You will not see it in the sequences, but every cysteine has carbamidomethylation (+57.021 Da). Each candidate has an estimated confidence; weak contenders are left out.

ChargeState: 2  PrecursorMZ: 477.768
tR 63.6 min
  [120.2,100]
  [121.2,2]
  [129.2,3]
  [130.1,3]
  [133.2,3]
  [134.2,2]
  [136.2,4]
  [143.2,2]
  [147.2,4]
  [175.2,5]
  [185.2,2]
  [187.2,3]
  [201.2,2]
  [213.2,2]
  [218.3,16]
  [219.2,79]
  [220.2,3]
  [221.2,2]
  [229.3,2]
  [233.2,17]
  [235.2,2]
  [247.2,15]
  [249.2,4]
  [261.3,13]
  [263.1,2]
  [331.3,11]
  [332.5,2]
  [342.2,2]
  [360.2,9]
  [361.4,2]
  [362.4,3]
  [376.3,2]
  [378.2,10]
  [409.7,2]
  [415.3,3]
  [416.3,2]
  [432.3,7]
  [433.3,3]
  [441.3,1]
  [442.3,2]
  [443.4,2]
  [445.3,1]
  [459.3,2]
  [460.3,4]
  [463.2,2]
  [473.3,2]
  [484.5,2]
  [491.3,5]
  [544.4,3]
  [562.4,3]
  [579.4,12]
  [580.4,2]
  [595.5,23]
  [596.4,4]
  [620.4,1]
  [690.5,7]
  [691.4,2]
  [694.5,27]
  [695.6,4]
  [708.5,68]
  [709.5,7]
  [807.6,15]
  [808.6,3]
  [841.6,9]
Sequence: LFVDVYAK 95%
Modified residues: none
Monoisotopic mass: 953.5222 Da
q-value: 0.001
Neutral mass: 953.521 Da
Explained peaks: imm(F) = 120.2 | y_1-H2O = 129.2 | imm(Y) = 136.2 | y_1 = 147.2 | y_2-NH3 = 201.2 | y_2 = 218.3 | a_2 = 233.2 | b_2 = 261.3 | b_3 = 360.2 | y_5 = 595.5 | y_5 isotope = 596.4 | y_6 = 694.5 | y_6 isotope = 695.6 | y_7 = 841.6

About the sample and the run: Cleavage enzyme: trypsin. Fragmented by HCD. MS2 resolution: low (0.5 m/z tolerance).